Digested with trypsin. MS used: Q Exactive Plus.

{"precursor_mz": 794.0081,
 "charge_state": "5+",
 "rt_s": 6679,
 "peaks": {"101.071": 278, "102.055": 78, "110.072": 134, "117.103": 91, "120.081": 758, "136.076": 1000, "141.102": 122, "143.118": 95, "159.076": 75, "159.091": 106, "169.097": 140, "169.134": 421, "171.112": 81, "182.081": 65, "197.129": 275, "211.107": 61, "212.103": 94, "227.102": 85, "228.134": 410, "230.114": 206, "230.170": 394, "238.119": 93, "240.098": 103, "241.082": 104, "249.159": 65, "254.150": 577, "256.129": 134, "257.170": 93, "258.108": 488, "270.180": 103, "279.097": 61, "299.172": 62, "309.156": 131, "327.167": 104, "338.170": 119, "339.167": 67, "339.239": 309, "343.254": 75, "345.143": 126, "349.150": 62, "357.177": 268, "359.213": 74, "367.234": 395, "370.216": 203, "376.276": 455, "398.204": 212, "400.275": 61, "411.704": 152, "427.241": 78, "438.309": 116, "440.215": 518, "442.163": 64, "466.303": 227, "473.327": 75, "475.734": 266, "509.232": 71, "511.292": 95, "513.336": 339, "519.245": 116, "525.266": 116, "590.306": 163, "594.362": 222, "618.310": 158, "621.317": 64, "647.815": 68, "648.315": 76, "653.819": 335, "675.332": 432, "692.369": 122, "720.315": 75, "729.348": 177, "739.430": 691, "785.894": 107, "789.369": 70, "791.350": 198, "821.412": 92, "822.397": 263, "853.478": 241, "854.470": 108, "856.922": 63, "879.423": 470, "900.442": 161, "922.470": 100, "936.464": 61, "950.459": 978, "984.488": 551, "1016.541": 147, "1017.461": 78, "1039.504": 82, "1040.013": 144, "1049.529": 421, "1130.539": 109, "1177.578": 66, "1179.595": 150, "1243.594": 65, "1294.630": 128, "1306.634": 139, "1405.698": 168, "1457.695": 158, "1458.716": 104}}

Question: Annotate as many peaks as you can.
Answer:
ion	m/z
imm Q	101.071
imm E	102.055
imm H	110.072
imm F	120.081
imm Y	136.076
int PA-CO	141.102
int AV-CO	143.118
int AS	159.076
int PA	169.097
int VP-CO	169.134
int AV	171.112
int VP	197.129
int NP	212.103
int PE	227.102
int VQ	228.134
int ASA	230.114
tag ion	230.170
int PAS-H2O	238.119
int QE-H2O	240.098
int PVG	254.150
int PAS	256.129
y2++	257.170
int QE	258.108
int VGL	270.180
int YD	279.097
int AVQ	299.172
int PASA	327.167
int VQE-H2O	339.167
int VQE	357.177
b1	359.213
int PVGL	367.234
y4++	370.216
y1	376.276
int PASAA	398.204
y5++	427.241
int YDY	442.163
int PVGLV	466.303
y2	513.336
b2	519.245
y7++	590.306
int PVGLVQ	594.362
b3	618.310
y8++	647.815
y8++ iso1	648.315
b4	675.332
y9++	729.348
y4	739.430
y10++	785.894
y11++	821.412
b5	822.397
y5	853.478
y12++	856.922
b6	879.423
y13++	900.442
a7	922.470
b7	950.459
y15++	984.488
y6	1016.541
y16-H2O++	1039.504
y16-NH3++	1040.013
b8	1049.529
b9	1177.578
y7	1179.595
y8	1294.630
b10	1306.634
b11	1405.698
y9	1457.695

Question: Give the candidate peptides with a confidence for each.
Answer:
  [TMT6plex]-EC[Carbamidomethyl]VGFGAVQEVPVGLVQPASAALYDYYNPEHK[TMT6plex]	very high

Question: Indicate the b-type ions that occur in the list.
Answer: b1, b2, b3, b4, b5, b6, b7, b8, b9, b10 and b11.

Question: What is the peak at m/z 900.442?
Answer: m/z 900.442 is labelled y13++, which refers to the last 13 residues (SAALYDYYNPEHK), charge 2+.